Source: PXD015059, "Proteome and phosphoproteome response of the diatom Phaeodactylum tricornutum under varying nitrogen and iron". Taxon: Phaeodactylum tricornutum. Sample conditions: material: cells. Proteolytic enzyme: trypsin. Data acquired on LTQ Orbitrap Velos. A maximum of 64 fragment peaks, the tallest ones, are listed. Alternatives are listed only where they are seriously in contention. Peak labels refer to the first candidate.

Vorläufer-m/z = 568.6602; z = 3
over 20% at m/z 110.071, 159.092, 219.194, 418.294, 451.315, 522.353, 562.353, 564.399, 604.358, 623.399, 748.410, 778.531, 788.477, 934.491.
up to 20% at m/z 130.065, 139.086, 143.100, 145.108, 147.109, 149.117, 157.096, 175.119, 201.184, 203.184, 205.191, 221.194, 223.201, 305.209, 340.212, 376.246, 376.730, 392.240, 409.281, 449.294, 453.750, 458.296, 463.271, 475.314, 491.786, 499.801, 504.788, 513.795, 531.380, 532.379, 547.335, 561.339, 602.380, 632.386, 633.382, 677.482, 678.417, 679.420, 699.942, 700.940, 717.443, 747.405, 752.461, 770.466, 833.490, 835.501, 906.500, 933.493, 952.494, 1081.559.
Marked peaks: imm W at 159.092; tag ion at 305.209; y4-H2O++ at 376.730; b1 at 418.294; y1 at 451.315; b2 at 475.314; y2 at 522.353; b3 at 562.353; y3 at 623.399; b4 at 633.382; b5 at 748.410; y4-H2O at 752.461; y4 at 770.466; b6 at 934.491; b7 at 1081.559
Interpretation: [+304.2054]-LGSADWFTAK[+304.2054] (prob. 99%)
PTMs: an iTRAQ 8-plex tag on the N-terminus and an iTRAQ 8-plex tag on K10
Theoretical neutral mass: 1702.9504 Da
Error: +4.9 ppm
Intensity explained: 46%
Backbone bonds with an ion: 9 of 9
Source protein: Uncharacterized protein (PTTT1_LOCUS29777, A0A8J9TPZ3)
Protein positions: 129-138
Precursor neutral mass: 1702.959 Da